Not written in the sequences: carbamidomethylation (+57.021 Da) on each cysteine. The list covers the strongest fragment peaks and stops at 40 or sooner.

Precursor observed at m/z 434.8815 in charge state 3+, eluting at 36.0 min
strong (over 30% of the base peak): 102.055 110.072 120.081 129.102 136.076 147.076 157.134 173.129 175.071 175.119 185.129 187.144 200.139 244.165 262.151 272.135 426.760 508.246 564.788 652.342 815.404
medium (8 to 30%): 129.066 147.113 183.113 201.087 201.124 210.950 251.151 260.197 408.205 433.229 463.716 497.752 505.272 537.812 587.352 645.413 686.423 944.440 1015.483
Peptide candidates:
1. SSLAEYFKDSR 0.99
Formula: C57H87N15O20 | Monoisotopic mass: 1301.6252 Da | Matched intensity: 60% | Bonds covered: 8 of 10 | Protein match: Nuclear RNA export factor 1 (NXF1, Q9UBU9) | Residues: 430-440 | Protein's organism: Homo sapiens | Neutral mass: 1301.623 Da | Stretches of unproven order: K8-D9
What each peak is:
  262.151 y2
  508.246 y8(2+)
  147.076 a2
  120.081 imm(F)
  136.076 imm(Y)
  185.129 int(LA)
  175.119 y1
  173.129 int(SL-28)
  564.788 y9(2+)
  652.342 y5
  102.055 imm(E)
  175.071 b2
  157.134 int(LA-28)
  815.404 y6
  408.205 y6(2+)
  505.272 y4
  944.440 y7
  201.087 int(AE)
  201.124 int(SL)
  183.113 int(SL-18)
  1015.483 y8

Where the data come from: The origin of the sample is Homo sapiens. Sample details: strain: HEK293T; medium: DMEM with 10% fetal calf serum and 2 mM glutamine; method: Q Exactive, HCD, label-free. The digesting enzyme was trypsin. How were the ions fragmented? By HCD.